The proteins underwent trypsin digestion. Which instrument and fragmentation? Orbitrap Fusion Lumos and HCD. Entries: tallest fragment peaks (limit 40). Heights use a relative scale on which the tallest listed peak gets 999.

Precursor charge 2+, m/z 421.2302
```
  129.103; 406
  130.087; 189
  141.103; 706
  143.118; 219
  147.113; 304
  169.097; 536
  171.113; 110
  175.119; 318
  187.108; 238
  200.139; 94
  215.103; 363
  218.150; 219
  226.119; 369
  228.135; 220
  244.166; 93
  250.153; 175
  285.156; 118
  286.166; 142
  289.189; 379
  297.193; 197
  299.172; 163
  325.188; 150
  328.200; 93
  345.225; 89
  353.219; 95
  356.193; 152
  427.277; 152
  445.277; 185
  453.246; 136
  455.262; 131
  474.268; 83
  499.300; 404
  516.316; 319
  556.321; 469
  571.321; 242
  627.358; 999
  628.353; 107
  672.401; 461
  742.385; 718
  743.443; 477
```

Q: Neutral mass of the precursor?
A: 840.446 Da; that is (m/z − 1.00728) times 2.

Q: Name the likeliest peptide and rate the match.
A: VDAGPLNR, 98%

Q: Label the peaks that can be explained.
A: 175.119: y1; 187.108: a2; 215.103: b2; 226.119: internal AGP; 250.153: y4++; 325.188: internal PLN; 499.300: y4; 556.321: y5; 627.358: y6; 742.385: y7